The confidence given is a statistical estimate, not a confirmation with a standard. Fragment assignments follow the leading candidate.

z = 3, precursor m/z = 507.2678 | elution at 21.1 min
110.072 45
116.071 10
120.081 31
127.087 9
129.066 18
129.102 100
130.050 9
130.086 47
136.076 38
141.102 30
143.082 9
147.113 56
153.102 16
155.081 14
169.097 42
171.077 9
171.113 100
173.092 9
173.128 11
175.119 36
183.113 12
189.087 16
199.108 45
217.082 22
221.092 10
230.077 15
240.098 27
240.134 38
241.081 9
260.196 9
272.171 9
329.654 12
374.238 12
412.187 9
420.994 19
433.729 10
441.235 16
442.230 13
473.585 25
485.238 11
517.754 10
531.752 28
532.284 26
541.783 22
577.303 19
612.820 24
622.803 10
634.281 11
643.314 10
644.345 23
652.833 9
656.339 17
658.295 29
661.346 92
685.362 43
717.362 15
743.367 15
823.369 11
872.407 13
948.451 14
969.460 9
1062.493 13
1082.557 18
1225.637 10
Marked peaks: 147.113 = y1 | 260.196 = y2 | 374.238 = y3 | 1082.557 = y9 | 541.783 = y9 2+ | 577.303 = y10 2+ | 612.820 = y11 2+ | 661.346 = y12 2+ | 441.235 = y12 3+ | 473.585 = y13 3+ | 199.108 = b2 | 129.102 = y1-H2O | 130.086 = y1-NH3 | 652.833 = y12-NH3 2+ | 171.113 = a2 | 240.134 = int(PAA)
Matches:
1) TPPAAPDRNPENIK | high
Modified residues: none
Molecular formula: C65H106N20O22
Precursor error: +1.7 ppm
Share of listed intensity explained: 43%
Cleavages seen: 8 of 13
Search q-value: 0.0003
From protein: Neural cell adhesion molecule L1-like protein (LOC115585484, A0A671VY04)
Protein positions: 711-724
Measured neutral mass: 1518.782 Da
Order taken from the database: P6-E11

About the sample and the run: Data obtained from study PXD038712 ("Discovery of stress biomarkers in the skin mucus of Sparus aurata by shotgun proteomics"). The sample comes from Sparus aurata. Sample conditions: material: skin mucus; treatment: hypoxia. The proteins were cleaved with trypsin. Mass spectrometer used: Q Exactive.